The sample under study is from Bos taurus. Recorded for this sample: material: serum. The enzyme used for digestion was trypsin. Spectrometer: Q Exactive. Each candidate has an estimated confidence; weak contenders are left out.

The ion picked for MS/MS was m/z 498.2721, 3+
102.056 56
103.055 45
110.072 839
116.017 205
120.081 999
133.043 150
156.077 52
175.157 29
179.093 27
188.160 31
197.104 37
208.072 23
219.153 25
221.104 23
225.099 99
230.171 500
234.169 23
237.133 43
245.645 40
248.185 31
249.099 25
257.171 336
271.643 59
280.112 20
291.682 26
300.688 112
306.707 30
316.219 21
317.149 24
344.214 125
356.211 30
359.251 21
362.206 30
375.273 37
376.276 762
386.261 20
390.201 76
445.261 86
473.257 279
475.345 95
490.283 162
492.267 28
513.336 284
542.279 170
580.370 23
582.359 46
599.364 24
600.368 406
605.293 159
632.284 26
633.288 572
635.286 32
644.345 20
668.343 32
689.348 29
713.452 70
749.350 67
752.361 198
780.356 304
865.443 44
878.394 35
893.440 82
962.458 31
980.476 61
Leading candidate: [TMT6plex]-NEC[Carbamidomethyl]FLSHK[TMT6plex] (very strong)
Modified residues: a TMT 6/10/11-plex tag on the N-terminus, carbamidomethylation on C3 and a TMT 6/10/11-plex tag on K8; Calculated monoisotopic mass: 1491.7910 Da; Precursor mass error: +2.3 ppm; Share of listed intensity explained: 80%; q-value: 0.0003; Protein match: Albumin (ALB, P02769); Location: 123-130
Labelled peaks:
102.056 56 imm. E
103.055 45 ?
110.072 839 imm. H
116.017 205 ?
120.081 999 imm. F
133.043 150 imm. C(cam)
156.077 52 ?
175.157 29 ?
179.093 27 ?
188.160 31 ?
197.104 37 int. SH-CO
208.072 23 ?
219.153 25 ?
221.104 23 ?
225.099 99 int. SH
230.171 500 whole tag
234.169 23 ?
237.133 43 ?
245.645 40 ?
248.185 31 ?
249.099 25 ?
257.171 336 y2++
271.643 59 ?
280.112 20 ?
291.682 26 y3-H2O++
300.688 112 y3++
306.707 30 ?
316.219 21 a1
317.149 24 ?
344.214 125 b1
356.211 30 ?
359.251 21 y1-NH3
362.206 30 ?
375.273 37 ?
376.276 762 y1
386.261 20 ?
390.201 76 ?
445.261 86 a2
473.257 279 b2
475.345 95 ?
490.283 162 ?
492.267 28 precursor-H2O+++
513.336 284 y2
542.279 170 ?
580.370 23 ?
582.359 46 y3-H2O
599.364 24 ?
600.368 406 y3
605.293 159 a3
632.284 26 ?
633.288 572 b3
635.286 32 ?
644.345 20 ?
668.343 32 ?
689.348 29 ?
713.452 70 y4
749.350 67 ?
752.361 198 a4
780.356 304 b4
865.443 44 a5
878.394 35 ?
893.440 82 b5
962.458 31 b6-H2O
980.476 61 b6